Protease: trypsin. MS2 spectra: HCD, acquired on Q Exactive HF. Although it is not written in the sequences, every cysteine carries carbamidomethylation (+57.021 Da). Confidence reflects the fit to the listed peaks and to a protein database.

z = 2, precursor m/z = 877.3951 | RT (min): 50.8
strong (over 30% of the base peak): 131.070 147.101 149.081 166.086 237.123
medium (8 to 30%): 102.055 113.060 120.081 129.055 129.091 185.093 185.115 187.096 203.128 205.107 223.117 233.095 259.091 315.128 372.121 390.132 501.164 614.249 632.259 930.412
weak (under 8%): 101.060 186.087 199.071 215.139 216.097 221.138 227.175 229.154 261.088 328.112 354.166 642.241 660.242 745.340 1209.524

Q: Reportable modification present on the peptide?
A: No modifications to list.

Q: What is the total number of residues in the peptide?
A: 15 residues.

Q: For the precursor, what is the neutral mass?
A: 1752.776 Da [(m/z − 1.00728) × 2].

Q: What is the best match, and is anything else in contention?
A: EMEELLNAEEDTIAF
Match probability: 0.99

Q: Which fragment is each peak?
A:
m/z 166.09: y1
m/z 237.12: y2
m/z 120.08: F immonium
m/z 233.10: a2
m/z 102.06: a1
m/z 501.16: b4-18
m/z 632.26: b5
m/z 614.25: b5-18
m/z 372.12: b3-18
m/z 315.13: int(NAE)
m/z 390.13: b3
m/z 930.41: b8
m/z 745.34: b6
m/z 261.09: b2

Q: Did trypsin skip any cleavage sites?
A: Missed cleavages: none.

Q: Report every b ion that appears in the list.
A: b2, b3, b5, b6 and b8.

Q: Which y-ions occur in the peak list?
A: y1 and y2.